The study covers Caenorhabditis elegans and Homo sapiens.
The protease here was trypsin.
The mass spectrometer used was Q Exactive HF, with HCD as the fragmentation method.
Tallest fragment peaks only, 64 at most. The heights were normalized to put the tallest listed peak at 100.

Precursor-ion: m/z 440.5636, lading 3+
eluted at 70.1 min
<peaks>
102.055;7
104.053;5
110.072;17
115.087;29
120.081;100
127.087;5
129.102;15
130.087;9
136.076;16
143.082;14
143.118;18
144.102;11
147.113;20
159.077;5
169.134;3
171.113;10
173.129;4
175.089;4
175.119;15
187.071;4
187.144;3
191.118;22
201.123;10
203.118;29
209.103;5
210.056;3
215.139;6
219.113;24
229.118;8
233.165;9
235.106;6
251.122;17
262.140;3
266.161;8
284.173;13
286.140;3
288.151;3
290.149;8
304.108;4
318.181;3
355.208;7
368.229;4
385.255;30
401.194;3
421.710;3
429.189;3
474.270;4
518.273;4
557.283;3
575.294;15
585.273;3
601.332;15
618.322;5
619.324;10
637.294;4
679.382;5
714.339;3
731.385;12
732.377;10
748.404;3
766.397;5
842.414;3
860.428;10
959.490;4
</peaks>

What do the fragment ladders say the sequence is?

The precursor ion at m/z 440.5636 carries charge 3+, so its neutral mass is 1318.669 Da.

y fragments, read from the C-terminus, starting with one water and one proton (19.018):
y1 147.113: +128.095 = K
y2 284.173: +137.060 = H
y3 355.208: +71.035 = A
y4 518.273: +163.065 = Y
y5 575.294: +57.021 = G
y 731.385: +156.091 = tentatively R, or G + V, order unknown
y 860.428: +129.043 = E
y 959.490: +99.062 = V
MH+ - last y ion: 360.19 = a gap (residues unknown)

b fragments, read from the N-terminus, starting with one proton (1.007):
b2 143.082: +142.075 = perhaps A + A
b3 290.149: +147.067 = F

From b 290.149, y 959.490 and the neutral mass: 71.04 = A

Result: [142.075 Da]FAVE[156.091 Da]GYAHK, incomplete where a mass is shown.

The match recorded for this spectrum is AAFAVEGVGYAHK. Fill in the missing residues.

- AA: calculated 142.074, observed 142.075
- GV: calculated 156.090, observed 156.091
The whole peptide comes to 1318.667 Da, against 1318.669 measured.

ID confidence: 99%
Matched peaks: 102.055: immonium E; 110.072: immonium H; 115.087: a2; 120.081: immonium F; 129.102: y1-H2O; 130.087: y1-NH3; 136.076: immonium Y; 143.082: b2; 143.118: internal AV-CO; 147.113: y1; 159.077: internal EG-CO; 171.113: internal AV; 187.071: internal EG; 191.118: internal AF-CO; 201.123: internal VE-CO; 209.103: internal AH; 219.113: internal AF; 229.118: internal VE; 235.106: internal YA; 266.161: y2-H2O; 284.173: y2; 286.140: internal VEG; 288.151: y5^2; 290.149: b3; 318.181: internal FAV; 355.208: y3; 421.710: y8-H2O^2; 429.189: internal GYAH; 518.273: y4; 575.294: y5; 731.385: y7; 842.414: y8-H2O; 860.428: y8; 959.490: y9